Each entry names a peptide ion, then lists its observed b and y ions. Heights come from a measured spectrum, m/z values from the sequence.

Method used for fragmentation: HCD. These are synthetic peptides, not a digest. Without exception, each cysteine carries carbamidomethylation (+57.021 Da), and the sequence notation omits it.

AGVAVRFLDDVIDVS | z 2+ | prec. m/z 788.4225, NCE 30
129.066: 2 "b2";
205.118: 25 "y2";
228.134: 22 "b3";
299.171: 19 "b4";
320.145: 6 "y3";
398.240: 7 "b5";
407.750: 4 "b8++";
433.229: 4 "y4";
465.264: 2 "b9++";
522.777: 71 "b10++";
554.341: 15 "b6";
572.311: 29 "b11++";
628.854: 4 "b12++";
647.325: 5 "y6";
686.367: 14 "b13++";
701.409: 7 "b7";
814.493: 32 "b8";
929.520: 24 "b9";
1044.547: 100 "b10";
1143.616: 92 "b11";
1178.605: 2 "y10";
1256.700: 31 "b12";
1348.711: 1 "y12";
1371.727: 68 "b13"

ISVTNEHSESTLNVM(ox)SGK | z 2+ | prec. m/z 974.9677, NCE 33
147.113: 14 "y1";
201.123: 41 "b2";
204.134: 48 "y2";
291.166: 100 "y3";
401.239: 14 "b4";
438.202: 86 "y4";
537.270: 41 "y5";
651.313: 38 "y6";
653.309: 14 "y12++";
764.397: 21 "y7";
781.384: 52 "b7";
825.375: 48 "y15++";
868.416: 41 "b8";
918.426: 21 "y17++";
952.477: 21 "y9";
997.458: 21 "b9";
1168.551: 72 "y11";
1185.538: 17 "b11";
1305.610: 38 "y12";
1412.665: 17 "b13"

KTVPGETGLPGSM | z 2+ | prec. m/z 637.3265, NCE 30
150.058: 13 "y1";
230.150: 1 "b2";
237.090: 17 "y2";
294.112: 4 "y3";
329.218: 13 "b3";
391.165: 100 "y4";
490.774: 1 "b10++";
504.249: 2 "y5";
612.335: 3 "b6";
713.383: 2 "b7";
770.404: 6 "b8";
883.488: 59 "b9";
945.435: 14 "y10";
1037.563: 5 "b11";
1124.595: 4 "b12"

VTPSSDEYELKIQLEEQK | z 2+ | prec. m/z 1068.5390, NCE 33
201.123: 8 "b2";
275.171: 8 "y2";
404.214: 6 "y3";
646.341: 16 "y5";
774.399: 20 "y6";
775.409: 6 "y12++";
876.439: 13 "y14++";
887.483: 23 "y7";
968.481: 100 "y16++";
1015.578: 26 "y8";
1019.005: 18 "y17++";
1128.662: 14 "y9";
1257.705: 14 "y10";
1420.768: 7 "y11"